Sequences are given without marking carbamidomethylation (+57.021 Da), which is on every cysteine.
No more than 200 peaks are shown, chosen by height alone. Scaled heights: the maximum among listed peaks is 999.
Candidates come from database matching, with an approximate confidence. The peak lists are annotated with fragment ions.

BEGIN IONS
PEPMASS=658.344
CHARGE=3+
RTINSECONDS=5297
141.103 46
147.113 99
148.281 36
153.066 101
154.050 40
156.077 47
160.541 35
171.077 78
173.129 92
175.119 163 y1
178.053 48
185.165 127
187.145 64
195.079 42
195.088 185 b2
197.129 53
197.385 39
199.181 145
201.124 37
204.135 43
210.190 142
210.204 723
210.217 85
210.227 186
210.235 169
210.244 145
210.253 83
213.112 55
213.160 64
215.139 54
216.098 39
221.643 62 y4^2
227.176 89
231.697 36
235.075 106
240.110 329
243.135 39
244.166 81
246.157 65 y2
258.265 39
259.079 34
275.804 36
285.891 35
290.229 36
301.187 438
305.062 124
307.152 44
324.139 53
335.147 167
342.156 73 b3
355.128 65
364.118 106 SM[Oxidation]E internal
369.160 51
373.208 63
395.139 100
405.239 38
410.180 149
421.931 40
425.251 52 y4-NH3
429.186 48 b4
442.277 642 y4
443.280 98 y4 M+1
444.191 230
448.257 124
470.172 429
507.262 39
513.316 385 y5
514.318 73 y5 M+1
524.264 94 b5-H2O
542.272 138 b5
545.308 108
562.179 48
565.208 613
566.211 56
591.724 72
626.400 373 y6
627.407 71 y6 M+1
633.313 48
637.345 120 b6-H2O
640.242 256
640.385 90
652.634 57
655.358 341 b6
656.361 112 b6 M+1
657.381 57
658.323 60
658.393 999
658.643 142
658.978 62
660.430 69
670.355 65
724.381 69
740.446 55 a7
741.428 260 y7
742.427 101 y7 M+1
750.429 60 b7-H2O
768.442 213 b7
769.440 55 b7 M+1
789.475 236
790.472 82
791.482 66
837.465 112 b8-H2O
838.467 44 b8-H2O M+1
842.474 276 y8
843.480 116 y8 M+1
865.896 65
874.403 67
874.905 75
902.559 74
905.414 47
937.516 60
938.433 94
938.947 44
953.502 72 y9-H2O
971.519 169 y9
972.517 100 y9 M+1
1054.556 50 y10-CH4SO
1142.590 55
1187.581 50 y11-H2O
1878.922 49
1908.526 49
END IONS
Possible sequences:
1. GHFSILISM[Oxidation]ETDLAPVAR [near certain]
PTMs: oxidation on M9
Molecular formula: C87H141N23O27S
Explained intensity: 33%
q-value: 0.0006
Protein match: Alpha-2-macroglobulin-P (A2m, Q6GQT1)
Protein positions: 528-545
Taxon: Mus musculus
Precursor neutral mass: 1972.010 Da
Order not fixed by the main ion series: G1-H2, S8-M9, P15-V16

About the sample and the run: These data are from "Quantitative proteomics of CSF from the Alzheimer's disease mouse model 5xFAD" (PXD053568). The specimen is from Mus musculus. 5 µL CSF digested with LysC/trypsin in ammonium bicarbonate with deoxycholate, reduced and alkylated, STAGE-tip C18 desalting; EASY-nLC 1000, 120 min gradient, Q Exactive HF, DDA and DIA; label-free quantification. The peptides come from proteins digested with trypsin. Acquisition details: instrument Q Exactive HF, fragmentation HCD.